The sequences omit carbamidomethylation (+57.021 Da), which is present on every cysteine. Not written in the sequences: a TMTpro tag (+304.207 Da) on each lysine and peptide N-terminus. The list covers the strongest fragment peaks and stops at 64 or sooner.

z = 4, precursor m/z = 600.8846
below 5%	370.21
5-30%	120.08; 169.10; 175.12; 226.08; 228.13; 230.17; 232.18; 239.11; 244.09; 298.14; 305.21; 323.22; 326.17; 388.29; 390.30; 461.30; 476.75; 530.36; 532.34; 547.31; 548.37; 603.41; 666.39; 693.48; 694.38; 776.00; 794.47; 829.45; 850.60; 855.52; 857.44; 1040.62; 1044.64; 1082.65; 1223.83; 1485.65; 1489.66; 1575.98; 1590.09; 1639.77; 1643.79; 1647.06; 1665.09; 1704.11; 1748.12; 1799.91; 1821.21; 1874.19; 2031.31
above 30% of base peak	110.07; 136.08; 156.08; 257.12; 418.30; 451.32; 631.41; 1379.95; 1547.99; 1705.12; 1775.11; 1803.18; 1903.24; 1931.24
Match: LKPKPIDVQVITH
Confidence: 0.99
Modified residues: only the fixed ones | Formula: C93[13C]21H193N21[15N]6O27 | Bonds covered: 8 of 12 | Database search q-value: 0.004 | Precursor neutral mass: 2399.509 Da | Order not shown by the fragments: P3-K4, P5-I6, V8-V10
Peak annotations:
y1: 156.08
y2: 257.12
y3: 370.21
b1: 418.30
b2: 850.60
b4: 1379.95
b6: 1590.09
b7: 1705.12
b10: 2031.31
y2-H2O: 239.11
a1: 390.30
int(PID): 326.17
int(PKPID): 855.52
immonium H: 110.07
cleaved tag: 305.21

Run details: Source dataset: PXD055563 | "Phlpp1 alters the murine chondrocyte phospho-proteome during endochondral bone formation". This one is from Mus musculus. Cell lysis in SDS/TEAB, S-trap trypsin digestion, TMTpro labelling, basic pH fractionation into 12 concatenated fractions; part analysed as total proteome, rest Fe-NTA phosphopeptide enriched; nanoLC C18 120 min gradient, Orbitrap Eclipse DDA. Sample details: material: chondrocytes; extract: total protein (unenriched); fraction: 11. The protein sample was treated with trypsin for digestion.